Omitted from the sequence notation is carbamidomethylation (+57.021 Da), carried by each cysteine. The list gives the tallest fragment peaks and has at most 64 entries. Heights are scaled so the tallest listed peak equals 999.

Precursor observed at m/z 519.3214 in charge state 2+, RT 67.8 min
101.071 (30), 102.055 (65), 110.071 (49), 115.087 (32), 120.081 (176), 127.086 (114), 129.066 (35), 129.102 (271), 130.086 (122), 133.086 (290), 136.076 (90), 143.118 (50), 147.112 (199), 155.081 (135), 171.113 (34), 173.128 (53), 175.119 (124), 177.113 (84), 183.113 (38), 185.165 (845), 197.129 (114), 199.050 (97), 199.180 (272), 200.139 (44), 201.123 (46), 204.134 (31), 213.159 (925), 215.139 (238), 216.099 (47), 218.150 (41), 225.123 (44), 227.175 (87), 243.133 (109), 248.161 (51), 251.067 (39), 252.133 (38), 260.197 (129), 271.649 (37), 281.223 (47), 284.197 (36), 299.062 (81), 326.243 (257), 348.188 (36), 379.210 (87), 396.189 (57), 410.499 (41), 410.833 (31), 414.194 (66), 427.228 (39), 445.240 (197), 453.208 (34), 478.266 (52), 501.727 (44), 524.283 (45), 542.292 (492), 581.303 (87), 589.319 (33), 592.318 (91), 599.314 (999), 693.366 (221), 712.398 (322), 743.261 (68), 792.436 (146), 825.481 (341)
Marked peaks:
147.112 y1 +K
204.134 y2 +G
348.188 y4 +GS
445.240 y5 +P
542.292 y6 +P
271.649 y6^2
599.314 y7 +G
712.398 y8 +I
825.481 y9 +L
213.159 b2 +LV
326.243 b3 +L
129.102 y1-H2O
130.086 y1-NH3
427.228 y5-H2O
524.283 y6-H2O
581.303 y7-H2O
185.165 a2
127.086 internal GP-CO
143.118 internal IG-CO
155.081 internal GP
171.113 internal IG
199.180 internal LI-CO
227.175 internal LI
252.133 internal GPP
284.197 internal LIG
396.189 internal PPGSG
Possible identities:
  LVLIGPPGSGK (0.99)
Formula: C48H84N12O13 | Share of listed intensity explained: 66% | Backbone bonds with an ion: 8 of 10 | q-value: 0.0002 | Protein match: adenylate kinase (D9Q98_001886, A0A9D4TVD0) | Location: 29-39 | Protein's organism: Chlorella vulgaris | Observed mass: 1036.628 Da
Another precursor seems to contribute: ELVTNVGFR [z=2] - y1 175.119, b2 243.133, y3 379.210, y5 592.318, y6 693.366, y7 792.436

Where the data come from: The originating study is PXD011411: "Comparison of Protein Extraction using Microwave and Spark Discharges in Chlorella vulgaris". Taxon: Chlorella vulgaris. The sample: material: whole cells; treatment: spark discharge; extract: pellet; time: directly processed. Proteins were cut into peptides with trypsin. Setup: Q Exactive, HCD.